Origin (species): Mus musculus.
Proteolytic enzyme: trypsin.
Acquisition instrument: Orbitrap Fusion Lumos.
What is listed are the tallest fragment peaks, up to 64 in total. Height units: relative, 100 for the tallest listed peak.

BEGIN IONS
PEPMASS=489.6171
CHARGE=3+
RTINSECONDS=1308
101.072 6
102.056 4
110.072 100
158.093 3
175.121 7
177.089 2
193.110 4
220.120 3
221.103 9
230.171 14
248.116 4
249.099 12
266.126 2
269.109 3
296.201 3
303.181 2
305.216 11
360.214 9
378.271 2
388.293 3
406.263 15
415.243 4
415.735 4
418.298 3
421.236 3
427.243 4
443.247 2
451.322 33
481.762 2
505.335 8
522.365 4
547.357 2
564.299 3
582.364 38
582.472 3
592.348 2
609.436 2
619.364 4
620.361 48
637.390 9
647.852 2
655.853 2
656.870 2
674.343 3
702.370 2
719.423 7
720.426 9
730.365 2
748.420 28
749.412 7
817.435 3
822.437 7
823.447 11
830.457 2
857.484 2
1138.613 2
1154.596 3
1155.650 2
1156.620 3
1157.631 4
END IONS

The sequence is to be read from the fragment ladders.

The precursor ion (m/z 489.6171, charge 3+) has a neutral mass of 1465.829 Da.

Series: y; read from: C-terminus; start: water plus a proton (19.018):
y1 451.322: +432.304 = K(+304.21)
y2 582.364: +131.042 = M
y3 719.423: +137.059 = H
The last y ion falls 747.41 short of MH+, which corresponds to a gap that this step does not resolve

b series, N-terminal end first, starting from the mass of a proton (1.007):
b1 406.263: +405.256 = T with the terminal +304.21
b2 505.335: +99.072 = V
b3 620.361: +115.026 = D
b4 748.420: +128.059 = Q
What is left from the last b ion to MH+ less water: 700.41 = a gap that this step does not resolve

Sequence matched: (+304.21)-TVDQHMK(+304.21) (theoretical mass 1465.821 Da).

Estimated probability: 0.99
Ions assigned: 451.322 y1, 582.364 y2, 719.423 y3, 360.214 y3++, 481.762 y5++, 406.263 b1, 505.335 b2, 620.361 b3, 748.420 b4, 443.247 b5++, 830.457 y4-NH3, 415.735 y4-NH3++, 378.271 a1, 720.426 a4, 266.126 int QH, 269.109 int HM, 101.072 Imm-Q, 110.072 Imm-H, 305.216 intact tag